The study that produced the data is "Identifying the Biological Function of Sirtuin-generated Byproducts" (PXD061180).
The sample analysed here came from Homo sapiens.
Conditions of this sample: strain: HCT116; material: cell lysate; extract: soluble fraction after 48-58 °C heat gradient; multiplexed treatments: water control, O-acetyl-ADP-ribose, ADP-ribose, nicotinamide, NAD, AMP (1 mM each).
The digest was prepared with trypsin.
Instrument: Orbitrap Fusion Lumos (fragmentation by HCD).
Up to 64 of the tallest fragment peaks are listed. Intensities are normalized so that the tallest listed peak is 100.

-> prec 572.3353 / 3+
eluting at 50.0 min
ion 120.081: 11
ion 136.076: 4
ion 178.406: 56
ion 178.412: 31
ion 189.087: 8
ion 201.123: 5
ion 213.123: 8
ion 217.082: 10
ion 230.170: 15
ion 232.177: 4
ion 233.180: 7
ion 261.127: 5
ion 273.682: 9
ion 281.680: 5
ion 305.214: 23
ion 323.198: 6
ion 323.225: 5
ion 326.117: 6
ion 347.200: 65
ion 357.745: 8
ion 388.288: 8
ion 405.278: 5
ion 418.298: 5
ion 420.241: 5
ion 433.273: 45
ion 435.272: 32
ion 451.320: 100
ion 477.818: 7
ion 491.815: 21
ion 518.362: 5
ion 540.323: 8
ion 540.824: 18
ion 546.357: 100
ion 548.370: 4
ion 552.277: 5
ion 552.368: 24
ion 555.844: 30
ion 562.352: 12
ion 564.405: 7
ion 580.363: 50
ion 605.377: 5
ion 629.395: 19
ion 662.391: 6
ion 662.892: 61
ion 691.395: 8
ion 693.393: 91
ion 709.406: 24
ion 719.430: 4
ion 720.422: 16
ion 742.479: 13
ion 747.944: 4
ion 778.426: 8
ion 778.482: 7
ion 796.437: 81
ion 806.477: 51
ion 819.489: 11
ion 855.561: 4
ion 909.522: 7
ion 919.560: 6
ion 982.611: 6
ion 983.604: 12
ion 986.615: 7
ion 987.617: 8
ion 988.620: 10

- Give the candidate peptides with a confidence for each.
  [TMTpro]-QLM[Oxidation]LLSEEK[TMTpro]
Posterior probability: 0.99
Competing matches: none

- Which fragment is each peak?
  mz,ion
189.09,int(SE-CO)
201.12,int(LS)
217.08,int(SE)
261.13,int(LM[Oxidation])
281.68,y2-H2O 2+
305.21,cleaved tag
405.28,a1
433.27,b1
451.32,y1
518.36,a2
546.36,b2
562.35,y2-H2O
580.36,y2
629.40,b3-CH4SO
691.40,y3-H2O
693.39,b3
709.41,y3
742.48,b4-CH4SO
778.43,y4-H2O
778.48,a4
796.44,y4
806.48,b4
855.56,b5-CH4SO
909.52,y5
919.56,b5

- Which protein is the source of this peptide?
  Protein Hook homolog 2 (HOOK2, Q96ED9), residues 200 to 208.